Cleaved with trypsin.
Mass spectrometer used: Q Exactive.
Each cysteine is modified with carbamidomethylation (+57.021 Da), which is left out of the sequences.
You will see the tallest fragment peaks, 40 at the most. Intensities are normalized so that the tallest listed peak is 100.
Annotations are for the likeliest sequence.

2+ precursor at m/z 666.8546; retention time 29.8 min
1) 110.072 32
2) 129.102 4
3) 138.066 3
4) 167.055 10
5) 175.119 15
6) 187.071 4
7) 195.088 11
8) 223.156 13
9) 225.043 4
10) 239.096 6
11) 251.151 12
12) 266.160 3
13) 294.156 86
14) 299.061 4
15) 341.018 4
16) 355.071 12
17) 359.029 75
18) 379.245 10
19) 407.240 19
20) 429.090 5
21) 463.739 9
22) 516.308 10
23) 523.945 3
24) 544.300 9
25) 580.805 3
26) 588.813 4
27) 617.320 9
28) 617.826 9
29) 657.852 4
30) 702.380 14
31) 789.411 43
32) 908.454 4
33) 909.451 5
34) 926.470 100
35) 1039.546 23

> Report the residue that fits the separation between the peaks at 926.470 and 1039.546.
The observed gap, 113.076, agrees with the residue mass of leucine or isoleucine (L/I), 113.084.

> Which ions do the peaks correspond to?
H immonium 110.07; a2+ 129.10; y1+ 175.12; internal GE 187.07; internal GH 195.09; internal HI-CO 223.16; internal HI 251.15; a3+ 266.16; b3+ 294.16; a4+ 379.25; b4+ 407.24; y8++ 463.74; a5+ 516.31; b5+ 544.30; y10++ 588.81; y11++ 617.32; y11++ isotope 617.83; parent-H2O++ 657.85; y6+ 702.38; y7+ 789.41; y8-H2O+ 908.45; y8-NH3+ 909.45; y8+ 926.47; y9+ 1039.55

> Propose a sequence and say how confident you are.
VGHIHSGELVER
Match confidence: confident, 99%

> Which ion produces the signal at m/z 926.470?
Peak at m/z 926.470, assigned y8+: the last 8 residues (HSGELVER), charge 1+.

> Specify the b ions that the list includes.
b3, b4 and b5.